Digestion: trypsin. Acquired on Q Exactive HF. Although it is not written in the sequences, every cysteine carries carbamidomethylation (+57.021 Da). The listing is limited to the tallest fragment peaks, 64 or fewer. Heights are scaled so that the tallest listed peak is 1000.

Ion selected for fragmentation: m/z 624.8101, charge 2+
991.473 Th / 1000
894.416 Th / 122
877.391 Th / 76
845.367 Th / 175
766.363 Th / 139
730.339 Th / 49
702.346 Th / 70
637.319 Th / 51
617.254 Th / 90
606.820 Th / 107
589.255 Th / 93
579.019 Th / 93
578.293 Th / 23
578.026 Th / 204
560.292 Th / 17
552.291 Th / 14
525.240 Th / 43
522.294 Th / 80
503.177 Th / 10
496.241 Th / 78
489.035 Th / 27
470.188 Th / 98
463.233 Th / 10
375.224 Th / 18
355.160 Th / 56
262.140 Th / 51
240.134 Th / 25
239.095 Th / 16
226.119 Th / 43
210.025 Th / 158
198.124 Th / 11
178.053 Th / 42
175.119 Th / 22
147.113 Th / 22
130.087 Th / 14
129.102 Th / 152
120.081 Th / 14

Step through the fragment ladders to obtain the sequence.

Taking the precursor at m/z 624.8101 with its charge of 2+, we get a neutral mass of 1247.606 Da.

y ions, from the C-terminus, starting at water plus a proton (19.018):
y1 147.113: +128.095 = K
y2 262.140: +115.027 = D
y3 375.224: +113.084 = L/I
y4 522.294: +147.070 = F
y5 637.319: +115.025 = D
y6 766.363: +129.044 = E
y7 894.416: +128.053 = Q
y8 991.473: +97.057 = P
From the end of the y ladder to the whole peptide (MH+): 257.14 = a mass that would fit E + K, or R + T

Combined: (257.14 Da)PQEDFLDK. These steps give only the mass of each gap. L stands for leucine or isoleucine, which have the same mass.

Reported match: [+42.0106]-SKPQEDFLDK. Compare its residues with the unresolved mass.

[+42.0106]-SK accounts for the 257.14 gap (calc. 257.138).
Peptide mass: 1247.603 Da (calculated).

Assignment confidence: 99%
Interpreted peaks: 120.081 immonium F | 129.102 y1-H2O | 130.087 y1-NH3 | 147.113 y1 | 198.124 int. PQ-CO | 226.119 int. PQ | 240.134 b2-H2O | 262.140 y2 | 355.160 b6-H2O²⁺ | 375.224 y3 | 470.188 int. PQED | 496.241 y8²⁺ | 522.294 y4 | 560.292 y9²⁺ | 617.254 int. PQEDF | 637.319 y5 | 730.339 int. PQEDFL | 766.363 y6 | 877.391 y7-NH3 | 894.416 y7 | 991.473 y8